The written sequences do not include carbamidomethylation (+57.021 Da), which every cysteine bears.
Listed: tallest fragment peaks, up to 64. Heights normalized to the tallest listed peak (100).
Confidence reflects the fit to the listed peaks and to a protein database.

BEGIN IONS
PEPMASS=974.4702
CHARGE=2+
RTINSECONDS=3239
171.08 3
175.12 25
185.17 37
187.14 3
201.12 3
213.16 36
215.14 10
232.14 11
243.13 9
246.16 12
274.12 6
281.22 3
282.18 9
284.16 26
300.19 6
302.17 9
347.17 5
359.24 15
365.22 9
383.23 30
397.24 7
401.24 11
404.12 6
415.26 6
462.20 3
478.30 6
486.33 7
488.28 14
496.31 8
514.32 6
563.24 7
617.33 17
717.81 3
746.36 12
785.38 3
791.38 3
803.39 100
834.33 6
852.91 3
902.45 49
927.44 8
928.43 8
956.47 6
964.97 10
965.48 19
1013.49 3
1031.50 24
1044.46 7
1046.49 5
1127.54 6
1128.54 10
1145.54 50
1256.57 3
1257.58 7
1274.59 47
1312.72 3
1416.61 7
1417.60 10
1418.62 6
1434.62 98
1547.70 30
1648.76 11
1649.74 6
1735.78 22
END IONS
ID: VLSTLCENEVGEEELAR 99%
Theoretical neutral mass: 1946.9255 Da
Matched intensity: 73%
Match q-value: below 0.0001
Source protein: Peptidase, M16 (Pitrilysin) family (MXAN_5035, Q1D2D3)
Taxon: Myxococcus xanthus
Precursor neutral mass: 1946.926 Da
Residues whose order the peaks leave open: V1-L2, E7-N8
Ion assignments: 175.12 y1; 246.16 y2; 359.24 y3; 488.28 y4; 617.33 y5; 746.36 y6; 902.45 y8; 1031.50 y9; 1274.59 y11; 1434.62 y12; 717.81 y12^2+; 1547.70 y13; 1648.76 y14; 1735.78 y15; 213.16 b2; 300.19 b3; 401.24 b4; 514.32 b5; 1046.49 b9; 1145.54 b10; 1013.49 y9-H2O; 1256.57 y11-H2O; 1416.61 y12-H2O; 1417.60 y12-NH3; 282.18 b3-H2O; 383.23 b4-H2O; 496.31 b5-H2O; 1127.54 b10-H2O; 185.17 a2; 486.33 a5; 187.14 internal TL-CO; 201.12 internal LS; 215.14 internal TL; 243.13 internal EL; 274.12 internal LC; 284.16 internal LST-H2O; 302.17 internal LST; 404.12 internal CEN; 415.26 internal LSTL; 462.20 internal STLC

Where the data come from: The biological material was derived from Myxococcus xanthus DK 1622. Experimental condition: strain: DK1622 derivative. Digestion was done with trypsin. The instrument was Q Exactive.